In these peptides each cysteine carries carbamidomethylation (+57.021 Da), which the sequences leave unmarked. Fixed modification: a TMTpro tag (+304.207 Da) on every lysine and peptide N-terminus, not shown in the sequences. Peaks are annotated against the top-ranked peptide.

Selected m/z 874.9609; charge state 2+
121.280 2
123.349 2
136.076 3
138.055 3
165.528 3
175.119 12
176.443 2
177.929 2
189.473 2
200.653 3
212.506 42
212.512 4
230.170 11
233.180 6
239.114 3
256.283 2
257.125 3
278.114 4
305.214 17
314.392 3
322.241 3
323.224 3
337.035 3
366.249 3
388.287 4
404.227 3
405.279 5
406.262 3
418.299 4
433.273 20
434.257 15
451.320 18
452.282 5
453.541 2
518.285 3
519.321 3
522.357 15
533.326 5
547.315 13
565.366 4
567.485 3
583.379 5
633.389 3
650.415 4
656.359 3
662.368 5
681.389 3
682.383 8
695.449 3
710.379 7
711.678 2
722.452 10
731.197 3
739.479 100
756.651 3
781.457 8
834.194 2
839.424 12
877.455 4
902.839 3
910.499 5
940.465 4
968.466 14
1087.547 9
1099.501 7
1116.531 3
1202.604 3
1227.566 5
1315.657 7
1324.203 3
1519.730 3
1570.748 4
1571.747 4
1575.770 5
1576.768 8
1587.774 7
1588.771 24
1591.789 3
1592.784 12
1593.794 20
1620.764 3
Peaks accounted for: 451.320 [y1] | 522.357 [y2] | 650.415 [y3] | 781.457 [y4] | 910.499 [y5] | 1202.604 [y7] | 433.273 [b1] | 547.315 [b2] | 710.379 [b3] | 839.424 [b4] | 968.466 [b5] | 1099.501 [b6] | 1227.566 [b7] | 633.389 [y3-NH3] | 405.279 [a1] | 519.321 [a2] | 682.383 [a3] | 940.465 [a5] | 136.076 [imm. Y] | 305.214 [tag ion]
Best candidate: QNYEEMQAK, probability 99%
Chemical formula: C63[13C]14H123N15[15N]4O24S
Calculated mass: 1747.9060 Da
Precursor mass error: +0.7 ppm
Backbone bonds with an ion: 8 of 8
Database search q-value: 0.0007
Order not fixed by the main ion series: none

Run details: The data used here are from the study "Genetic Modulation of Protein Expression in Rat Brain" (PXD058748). The material is from Rattus norvegicus. The sample: material: whole brain. Digestion protease: trypsin. Spectra from Orbitrap Fusion, fragmentation method HCD.